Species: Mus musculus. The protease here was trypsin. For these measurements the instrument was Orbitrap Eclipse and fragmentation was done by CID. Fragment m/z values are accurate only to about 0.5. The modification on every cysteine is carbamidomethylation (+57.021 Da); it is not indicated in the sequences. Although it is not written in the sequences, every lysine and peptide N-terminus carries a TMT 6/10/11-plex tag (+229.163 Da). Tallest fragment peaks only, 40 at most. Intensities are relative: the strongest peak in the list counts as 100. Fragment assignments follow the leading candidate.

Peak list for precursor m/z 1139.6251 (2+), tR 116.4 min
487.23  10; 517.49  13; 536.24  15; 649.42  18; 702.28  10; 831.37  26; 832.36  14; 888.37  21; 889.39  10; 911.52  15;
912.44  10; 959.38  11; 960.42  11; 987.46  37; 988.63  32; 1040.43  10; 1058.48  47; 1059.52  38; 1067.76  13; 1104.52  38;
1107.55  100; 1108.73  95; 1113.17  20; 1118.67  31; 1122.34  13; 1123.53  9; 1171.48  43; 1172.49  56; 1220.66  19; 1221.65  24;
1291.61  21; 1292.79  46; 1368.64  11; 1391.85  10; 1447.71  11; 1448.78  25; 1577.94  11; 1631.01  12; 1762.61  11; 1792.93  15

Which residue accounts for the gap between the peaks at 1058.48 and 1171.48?
Between the peaks lies a gap of 113.00, matching leucine or isoleucine (L/I), for which the residue mass is 113.08.

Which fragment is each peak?
- b2, 487.23
- y2, 536.24
- y3, 649.42
- b4, 702.28
- b5, 831.37
- b5 isotope, 832.36
- b6, 888.37
- b6 isotope, 889.39
- y5, 911.52
- y5 isotope, 912.44
- a7, 959.38
- b7, 987.46
- b8-H2O, 1040.43
- b8, 1058.48
- b8 isotope, 1059.52
- y7, 1107.55
- b9, 1171.48
- y8, 1220.66
- y9, 1291.61
- y11, 1447.71

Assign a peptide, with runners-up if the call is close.
QESQEGVALPVYVICK
ID confidence: near certain

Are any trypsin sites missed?
There are none.

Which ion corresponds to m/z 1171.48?
What appears at m/z 1171.48 is b9, namely the first 9 residues (QESQEGVAL), charge 1+.